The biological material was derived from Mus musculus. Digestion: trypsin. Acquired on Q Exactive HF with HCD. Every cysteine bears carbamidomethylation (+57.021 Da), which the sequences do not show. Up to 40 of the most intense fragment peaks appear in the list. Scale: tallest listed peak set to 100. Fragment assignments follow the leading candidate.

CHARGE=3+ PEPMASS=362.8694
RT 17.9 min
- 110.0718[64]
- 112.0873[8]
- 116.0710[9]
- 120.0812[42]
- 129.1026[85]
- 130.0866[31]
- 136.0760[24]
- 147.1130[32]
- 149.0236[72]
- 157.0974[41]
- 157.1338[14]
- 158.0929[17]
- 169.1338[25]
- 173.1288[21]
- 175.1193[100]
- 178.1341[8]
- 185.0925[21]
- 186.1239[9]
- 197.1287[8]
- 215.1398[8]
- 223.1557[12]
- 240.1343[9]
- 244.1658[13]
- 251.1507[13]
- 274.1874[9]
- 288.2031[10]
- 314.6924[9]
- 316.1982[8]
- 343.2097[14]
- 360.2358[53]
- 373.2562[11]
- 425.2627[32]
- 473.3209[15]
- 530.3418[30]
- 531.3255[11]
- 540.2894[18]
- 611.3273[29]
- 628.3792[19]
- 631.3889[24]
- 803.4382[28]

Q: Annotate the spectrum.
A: y1 +R (175.1193), y3 +GK (360.2358), y4 +L (473.3209), y5 +G (530.3418), y6 +T (631.3889), y6 2+ (316.1982), y8 +GD (803.4382), b2 +SP (185.0925), y1-NH3 (158.0929), y3-NH3 (343.2097), a2 (157.0974), imm R-NH3 (112.0873)

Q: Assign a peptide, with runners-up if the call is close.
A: SPVGDTGLGKR
Assignment confidence: confident
Next best: none close

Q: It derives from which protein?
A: 182 kDa tankyrase-1-binding protein (Tnks1bp1, P58871), residues 763 to 773.

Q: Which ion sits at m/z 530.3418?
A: The ion at m/z 530.3418 is y5, corresponding to the last 5 residues (GLGKR), charge 1+.

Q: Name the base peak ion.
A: For m/z 175.1193, the assignment is y1: the last residue (R), charge 1+.

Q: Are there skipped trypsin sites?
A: It contains 1, located after K10.